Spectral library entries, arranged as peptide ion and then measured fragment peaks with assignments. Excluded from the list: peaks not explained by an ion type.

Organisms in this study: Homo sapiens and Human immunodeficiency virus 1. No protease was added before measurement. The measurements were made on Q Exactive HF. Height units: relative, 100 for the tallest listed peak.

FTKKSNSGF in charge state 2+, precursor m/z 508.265
74.060 (4) <Imm-T>;
84.081 (100) <Imm-K-NH3>;
101.107 (2) <Imm-K>;
120.081 (35) <Imm-F>;
166.086 (12) <y1>;
221.128 (11) <a2>;
223.108 (5) <y2>;
249.123 (6) <b2>;
384.206 (1) <y7 2+>;
416.720 (1) <b8-H2O 2+>;
639.310 (5) <y6>;
767.404 (10) <y7>;
850.442 (5) <b8>;
868.451 (15) <y8>;
1015.520 (47) <parent>
Conf.: firm, 99%